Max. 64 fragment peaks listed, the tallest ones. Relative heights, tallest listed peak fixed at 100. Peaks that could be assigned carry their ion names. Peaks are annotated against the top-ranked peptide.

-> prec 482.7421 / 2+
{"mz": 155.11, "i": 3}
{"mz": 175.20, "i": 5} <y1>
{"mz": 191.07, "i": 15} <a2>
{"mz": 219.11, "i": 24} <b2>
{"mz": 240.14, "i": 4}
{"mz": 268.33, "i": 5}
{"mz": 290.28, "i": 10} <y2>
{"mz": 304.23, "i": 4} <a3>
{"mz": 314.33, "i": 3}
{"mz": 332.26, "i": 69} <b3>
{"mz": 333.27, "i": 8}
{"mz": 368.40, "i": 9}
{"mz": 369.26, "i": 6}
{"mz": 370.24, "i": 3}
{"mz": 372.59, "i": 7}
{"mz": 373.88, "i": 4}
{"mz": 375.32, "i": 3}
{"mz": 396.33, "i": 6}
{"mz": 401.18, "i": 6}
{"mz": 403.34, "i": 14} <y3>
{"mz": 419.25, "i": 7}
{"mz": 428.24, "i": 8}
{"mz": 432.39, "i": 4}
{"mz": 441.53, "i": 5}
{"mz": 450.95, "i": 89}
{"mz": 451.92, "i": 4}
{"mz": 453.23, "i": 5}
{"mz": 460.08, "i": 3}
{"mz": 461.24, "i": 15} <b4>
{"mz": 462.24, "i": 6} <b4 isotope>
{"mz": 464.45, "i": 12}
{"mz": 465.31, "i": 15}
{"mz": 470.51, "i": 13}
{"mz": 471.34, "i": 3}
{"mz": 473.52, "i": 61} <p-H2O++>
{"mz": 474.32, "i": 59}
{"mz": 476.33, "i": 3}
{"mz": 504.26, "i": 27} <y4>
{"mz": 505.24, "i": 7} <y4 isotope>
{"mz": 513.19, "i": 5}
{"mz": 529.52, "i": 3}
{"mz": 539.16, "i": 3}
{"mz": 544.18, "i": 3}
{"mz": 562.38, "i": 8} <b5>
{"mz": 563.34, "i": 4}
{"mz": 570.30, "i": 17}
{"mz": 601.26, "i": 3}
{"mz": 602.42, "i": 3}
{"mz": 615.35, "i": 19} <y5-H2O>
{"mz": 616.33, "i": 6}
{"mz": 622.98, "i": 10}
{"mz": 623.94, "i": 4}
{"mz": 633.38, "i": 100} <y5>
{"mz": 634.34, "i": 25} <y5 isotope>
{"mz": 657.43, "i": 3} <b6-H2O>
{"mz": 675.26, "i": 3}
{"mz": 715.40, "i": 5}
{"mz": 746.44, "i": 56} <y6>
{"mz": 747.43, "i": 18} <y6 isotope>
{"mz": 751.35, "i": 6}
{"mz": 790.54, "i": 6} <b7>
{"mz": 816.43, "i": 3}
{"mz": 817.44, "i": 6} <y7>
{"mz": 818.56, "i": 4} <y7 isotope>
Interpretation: M(ox)AIETIDR
Match confidence: 99%
Error: +0.1 ppm
Bonds covered: 7 of 7

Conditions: Species listed for the study: Bathymodiolus thermophilus and Bathymodiolus azoricus. Conditions of this sample: material: gill tissue. Proteolysis was carried out with trypsin. Expect fragment mass errors of up to 0.5 m/z.